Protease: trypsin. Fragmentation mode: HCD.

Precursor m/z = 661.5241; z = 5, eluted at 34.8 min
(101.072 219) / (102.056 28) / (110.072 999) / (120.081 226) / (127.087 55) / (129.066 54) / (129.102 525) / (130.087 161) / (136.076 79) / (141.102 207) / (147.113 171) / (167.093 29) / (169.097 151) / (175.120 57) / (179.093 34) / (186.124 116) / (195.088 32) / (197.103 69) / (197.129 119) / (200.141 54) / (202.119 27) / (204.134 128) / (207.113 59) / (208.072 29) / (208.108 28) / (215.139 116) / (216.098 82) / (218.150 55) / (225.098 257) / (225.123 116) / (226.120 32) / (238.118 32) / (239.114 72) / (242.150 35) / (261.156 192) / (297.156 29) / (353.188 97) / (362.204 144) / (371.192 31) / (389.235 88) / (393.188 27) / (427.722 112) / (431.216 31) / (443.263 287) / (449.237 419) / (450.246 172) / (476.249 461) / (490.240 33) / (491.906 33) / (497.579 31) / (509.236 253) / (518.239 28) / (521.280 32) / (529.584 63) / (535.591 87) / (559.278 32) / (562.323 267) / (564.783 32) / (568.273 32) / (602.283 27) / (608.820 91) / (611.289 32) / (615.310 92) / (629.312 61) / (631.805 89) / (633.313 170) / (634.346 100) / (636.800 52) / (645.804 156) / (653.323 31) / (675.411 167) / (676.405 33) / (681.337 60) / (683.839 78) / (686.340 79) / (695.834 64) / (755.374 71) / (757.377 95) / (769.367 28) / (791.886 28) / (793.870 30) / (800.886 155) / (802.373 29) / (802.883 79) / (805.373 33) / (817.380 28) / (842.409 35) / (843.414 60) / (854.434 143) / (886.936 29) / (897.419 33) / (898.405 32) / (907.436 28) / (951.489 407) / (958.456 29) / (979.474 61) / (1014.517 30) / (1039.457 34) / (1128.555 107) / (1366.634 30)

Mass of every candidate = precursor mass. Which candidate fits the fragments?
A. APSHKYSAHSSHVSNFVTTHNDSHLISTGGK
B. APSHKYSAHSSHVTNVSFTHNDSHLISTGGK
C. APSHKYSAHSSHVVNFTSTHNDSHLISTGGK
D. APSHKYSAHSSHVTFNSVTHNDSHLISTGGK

Candidate B, APSHKYSAHSSHVTNVSFTHNDSHLISTGGK.

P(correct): 99%
Fragment matches: immonium H (110.072), immonium F (120.081), y1-H2O (129.102), y1-NH3 (130.087), immonium Y (136.076), a2 (141.102), y1 (147.113), b2 (169.097), y2-H2O (186.124), int SH-CO (197.103), y2 (204.134), int TN (216.098), int SH (225.098), y5++ (225.123), b3-H2O (238.118), int TH (239.114), y3 (261.156), y4 (362.204), b4 (393.188), y5 (449.237), y9++ (450.246), b9++ (490.240), b14+++ (497.579), b5 (521.280), b15+++ (535.591), y6 (562.323), y11++ (564.783), b11-H2O++ (568.273), y12++ (633.313), b12-H2O++ (636.800), b12++ (645.804), y7 (675.411), y13++ (683.839), b13-H2O++ (686.340), y14++ (757.377), y15-H2O++ (791.886), b15-H2O++ (793.870), y15++ (800.886), b22+++ (802.373), b15++ (802.883), b8 (842.409), b16-H2O++ (843.414), b17-H2O++ (886.936), y17++ (907.436), b9 (979.474), y10 (1014.517), y11 (1128.555)
Likely also present: ELQPPAAGDPQAK (2+), giving y2 (218.150), b3 (371.192), y4 (443.263), y6 (615.310), y9 (854.434), y10 (951.489)